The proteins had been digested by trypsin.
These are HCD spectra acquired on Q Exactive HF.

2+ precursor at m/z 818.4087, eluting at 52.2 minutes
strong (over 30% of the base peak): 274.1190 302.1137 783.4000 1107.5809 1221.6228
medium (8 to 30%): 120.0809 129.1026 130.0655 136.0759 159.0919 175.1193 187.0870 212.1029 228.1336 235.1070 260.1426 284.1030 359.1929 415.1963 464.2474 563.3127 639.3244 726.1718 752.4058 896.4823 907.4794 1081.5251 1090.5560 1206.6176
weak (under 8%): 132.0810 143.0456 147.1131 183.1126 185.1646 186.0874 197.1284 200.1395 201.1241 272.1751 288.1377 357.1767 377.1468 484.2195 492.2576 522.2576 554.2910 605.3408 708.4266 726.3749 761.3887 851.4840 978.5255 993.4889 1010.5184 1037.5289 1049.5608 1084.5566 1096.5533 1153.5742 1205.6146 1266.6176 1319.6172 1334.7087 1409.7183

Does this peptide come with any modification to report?
Nope.

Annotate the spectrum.
175.1193 [y(1) +R], 464.2474 [y(4) +TTS], 563.3127 [y(5) +V], 726.3749 [y(6) +Y], 783.4000 [y(7) +G], 896.4823 [y(8) +L], 1010.5184 [y(9) +N], 1107.5809 [y(10) +P], 554.2910 [y(10) 2+], 1221.6228 [y(11) +N], 1334.7087 [y(12) +L], 302.1137 [b(2) +DW], 415.1963 [b(3) +L], 993.4889 [y(9)-NH3], 1090.5560 [y(10)-NH3], 284.1030 [b(2)-H2O], 274.1190 [a(2)], 183.1126 [int(VT-H2O)], 200.1395 [int(LN-CO)], 201.1241 [int(VT)], 212.1029 [int(NP)], 228.1336 [int(LN)], 136.0759 [Y immonium], 159.0919 [W immonium]

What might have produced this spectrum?
DWLNPNLGYVTTSR [99%]

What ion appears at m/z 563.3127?
m/z 563.3127 corresponds to y(5), i.e. the last 5 residues (VTTSR), charge 1+.

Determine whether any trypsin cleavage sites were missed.
The peptide contains none.

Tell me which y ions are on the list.
y1, y4, y5, y6, y7, y8, y9, y10, y11 and y12.